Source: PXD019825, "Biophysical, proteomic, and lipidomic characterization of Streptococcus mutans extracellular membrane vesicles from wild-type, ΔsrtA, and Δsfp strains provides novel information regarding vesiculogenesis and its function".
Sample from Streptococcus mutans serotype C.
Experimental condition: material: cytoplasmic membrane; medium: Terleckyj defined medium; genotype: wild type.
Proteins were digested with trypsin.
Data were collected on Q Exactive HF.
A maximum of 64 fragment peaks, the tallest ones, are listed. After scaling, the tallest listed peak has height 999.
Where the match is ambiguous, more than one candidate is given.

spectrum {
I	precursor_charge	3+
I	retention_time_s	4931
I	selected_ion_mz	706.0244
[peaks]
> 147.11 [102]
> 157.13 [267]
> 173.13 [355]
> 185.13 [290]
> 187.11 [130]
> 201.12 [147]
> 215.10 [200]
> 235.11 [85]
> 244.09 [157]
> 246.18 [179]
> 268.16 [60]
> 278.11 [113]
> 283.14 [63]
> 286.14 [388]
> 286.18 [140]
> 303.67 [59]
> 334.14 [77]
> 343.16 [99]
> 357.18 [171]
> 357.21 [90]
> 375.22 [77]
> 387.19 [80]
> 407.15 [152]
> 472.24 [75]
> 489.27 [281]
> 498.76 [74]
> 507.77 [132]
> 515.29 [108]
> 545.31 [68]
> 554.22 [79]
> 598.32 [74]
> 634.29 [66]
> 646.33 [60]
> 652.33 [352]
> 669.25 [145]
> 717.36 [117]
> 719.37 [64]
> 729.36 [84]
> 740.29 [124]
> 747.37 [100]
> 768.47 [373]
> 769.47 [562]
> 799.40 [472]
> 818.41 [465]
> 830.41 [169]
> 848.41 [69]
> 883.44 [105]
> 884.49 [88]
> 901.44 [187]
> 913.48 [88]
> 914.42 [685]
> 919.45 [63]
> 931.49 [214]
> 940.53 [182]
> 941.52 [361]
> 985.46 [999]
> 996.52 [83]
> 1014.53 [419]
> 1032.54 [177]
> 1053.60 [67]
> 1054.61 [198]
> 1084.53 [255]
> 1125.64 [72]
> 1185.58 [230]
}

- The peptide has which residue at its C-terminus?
  Lysine (K)

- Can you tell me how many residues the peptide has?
  19 amino acid residues.

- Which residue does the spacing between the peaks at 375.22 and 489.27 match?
  Delta = 114.05; match: asparagine (N) (residue mass 114.04).

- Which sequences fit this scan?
  IATMKGDTITVADFYNEVK
Posterior probability: 99%
Could also be: none found

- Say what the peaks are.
  147.11 (y1); 246.18 (y2); 375.22 (y3); 489.27 (y4); 652.33 (y5); 799.40 (y6); 914.42 (y7); 985.46 (y8); 1084.53 (y9); 1185.58 (y10); 185.13 (b2); 286.18 (b3); 545.31 (b5); 717.36 (b7); 818.41 (b8); 931.49 (b9); 1032.54 (b10); 357.21 (y3-H2O); 472.24 (y4-NH3); 268.16 (b3-H2O); 913.48 (b9-H2O); 1014.53 (b10-H2O); 507.77 (b10-H2O++); 157.13 (a2); 173.13 (internal TV-CO); 201.12 (internal TV); 244.09 (internal NE); 278.11 (internal YN); 286.14 (internal VAD); 334.14 (internal ADF); 343.16 (internal NEV); 387.19 (internal GDTI); 407.15 (internal YNE); 554.22 (internal FYNE)

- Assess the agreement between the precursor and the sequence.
  Compared with the calculated m/z (706.0259), the error amounts to -2.1 ppm.

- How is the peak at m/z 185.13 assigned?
  It is b2 at m/z 185.13: the first 2 residues (IA), charge 1+.

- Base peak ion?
  m/z 985.46 is assigned as y8, that is, the last 8 residues (ADFYNEVK), charge 1+.